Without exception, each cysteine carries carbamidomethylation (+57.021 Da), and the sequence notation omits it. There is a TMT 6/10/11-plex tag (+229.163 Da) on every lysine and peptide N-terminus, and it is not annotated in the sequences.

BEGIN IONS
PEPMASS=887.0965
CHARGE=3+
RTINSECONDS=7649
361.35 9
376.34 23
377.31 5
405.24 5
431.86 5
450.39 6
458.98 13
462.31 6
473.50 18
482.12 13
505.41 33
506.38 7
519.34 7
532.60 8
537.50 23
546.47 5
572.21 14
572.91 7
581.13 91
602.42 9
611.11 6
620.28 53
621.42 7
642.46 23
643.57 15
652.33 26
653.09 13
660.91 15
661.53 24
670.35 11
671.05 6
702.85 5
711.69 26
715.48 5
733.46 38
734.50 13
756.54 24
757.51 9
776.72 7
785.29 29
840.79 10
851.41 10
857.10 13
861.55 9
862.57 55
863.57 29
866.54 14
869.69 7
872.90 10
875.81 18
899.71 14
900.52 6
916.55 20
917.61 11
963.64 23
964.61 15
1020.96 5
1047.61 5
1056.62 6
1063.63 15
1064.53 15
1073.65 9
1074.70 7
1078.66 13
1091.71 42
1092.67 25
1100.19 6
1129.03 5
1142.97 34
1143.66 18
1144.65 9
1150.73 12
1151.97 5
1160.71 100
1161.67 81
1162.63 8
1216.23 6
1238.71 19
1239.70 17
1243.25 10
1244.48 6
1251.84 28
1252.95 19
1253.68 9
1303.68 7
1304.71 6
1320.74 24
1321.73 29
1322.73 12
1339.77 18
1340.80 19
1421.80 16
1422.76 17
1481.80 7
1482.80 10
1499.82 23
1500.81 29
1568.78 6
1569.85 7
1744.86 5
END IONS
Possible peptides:
1. MTGTLETQFTCPFCNHEK [99%]
PTMs: only the fixed ones
Chemical formula: C109[13C]8H181N27[15N]2O35S3
Calculated monoisotopic mass: 2658.2646 Da
Intensity explained: 70%
Bonds covered: 15 of 17
Protein: Transcription elongation factor 1 homolog (ELOF1, P60002)
Location: 16-33
Precursor neutral mass: 2658.268 Da
Order taken from the database: T4-E6
Labelled peaks:
376.34	y1
505.41	y2
642.46	y3
756.54	y4
916.55	y5
458.98	y5 2+
1063.63	y6
532.60	y6 2+
1160.71	y7
581.13	y7 2+
1320.74	y8
660.91	y8 2+
1421.80	y9
711.69	y9 2+
1568.78	y10
785.29	y10 2+
899.71	y12 2+
361.35	b1
462.31	b2
519.34	b3
862.57	b6
431.86	b6 2+
963.64	b7
1091.71	b8
1238.71	b9
620.28	b9 2+
1339.77	b10
670.35	b10 2+
1499.82	b11
1142.97	b17 2+
1143.66	y7-NH3
1303.68	y8-NH3
602.42	b4-H2O
715.48	b5-H2O
1073.65	b8-H2O
611.11	b9-H2O 2+
1321.73	b10-H2O
1481.80	b11-H2O
1482.80	b11-NH3
733.46	b5 or y16 3+
377.31	y1 isotope
506.38	y2 isotope
757.51	y4 isotope
863.57	b6 isotope
917.61	y5 isotope
964.61	b7 isotope
1092.67	b8 isotope
1144.65	y7-NH3 isotope
1161.67	y7 isotope
1239.70	b9 isotope
1304.71	y8-NH3 isotope
1322.73	b10-H2O isotope
1340.80	b10 isotope
1422.76	y9 isotope
1569.85	y10 isotope

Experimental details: The sample comes from Homo sapiens. The sample: run type: fraction series; strain: Jurkat; material: cells; health: T-cell acute lymphoblastic leukemia cell line; time: 4 hours; tmt channels: vehicle (DMSO) x3, ALV1 1 µM, ALV2 1 µM; fraction: 17. The digest was prepared with trypsin. Run on Orbitrap Fusion Lumos, fragmented with CID. Fragments were measured at unit resolution, so match them within 0.5 m/z.